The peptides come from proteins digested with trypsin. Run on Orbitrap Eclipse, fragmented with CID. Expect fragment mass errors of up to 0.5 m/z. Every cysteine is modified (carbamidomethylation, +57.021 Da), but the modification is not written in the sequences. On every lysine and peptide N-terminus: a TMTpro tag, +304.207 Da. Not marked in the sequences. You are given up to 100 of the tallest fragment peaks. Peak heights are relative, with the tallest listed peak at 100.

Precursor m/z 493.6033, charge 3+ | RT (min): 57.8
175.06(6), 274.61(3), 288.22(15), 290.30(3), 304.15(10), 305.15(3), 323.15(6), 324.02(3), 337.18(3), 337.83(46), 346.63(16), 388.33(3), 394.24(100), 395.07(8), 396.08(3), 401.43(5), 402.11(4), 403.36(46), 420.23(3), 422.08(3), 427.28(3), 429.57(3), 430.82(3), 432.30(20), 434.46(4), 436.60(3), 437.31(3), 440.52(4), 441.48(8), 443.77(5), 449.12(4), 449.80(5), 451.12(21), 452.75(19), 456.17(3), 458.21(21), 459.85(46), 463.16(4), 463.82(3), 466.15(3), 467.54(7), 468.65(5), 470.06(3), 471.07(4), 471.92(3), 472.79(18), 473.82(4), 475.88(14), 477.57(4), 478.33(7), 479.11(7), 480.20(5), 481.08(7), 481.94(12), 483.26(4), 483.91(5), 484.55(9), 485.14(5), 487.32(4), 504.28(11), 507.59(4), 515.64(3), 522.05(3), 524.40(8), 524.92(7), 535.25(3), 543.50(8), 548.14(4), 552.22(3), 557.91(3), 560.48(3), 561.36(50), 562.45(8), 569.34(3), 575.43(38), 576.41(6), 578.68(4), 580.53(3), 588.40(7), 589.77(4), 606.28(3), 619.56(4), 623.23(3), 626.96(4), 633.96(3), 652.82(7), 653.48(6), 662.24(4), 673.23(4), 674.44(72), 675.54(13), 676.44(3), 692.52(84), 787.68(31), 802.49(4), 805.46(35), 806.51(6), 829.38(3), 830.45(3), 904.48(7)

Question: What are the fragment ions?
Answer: y2 at 304.15 | y3 at 432.30 | y4 at 561.36 | y5 at 692.52 | y5++ at 346.63 | y6 at 805.46 | y6++ at 403.36 | y7 at 904.48 | y7++ at 452.75 | b2 at 504.28 | b3 at 575.43 | b3++ at 288.22 | b4 at 674.44 | b5 at 787.68 | b5++ at 394.24 | b6++ at 459.85 | b6-H2O++ at 451.12 | b4++ or y5-H2O++ at 337.83 | y4 iso1 at 562.45 | b3 iso1 at 576.41 | b4 iso1 at 675.54 | y6 iso1 at 806.51

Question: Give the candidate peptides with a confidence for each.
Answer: QAAVLMEQER [0.99]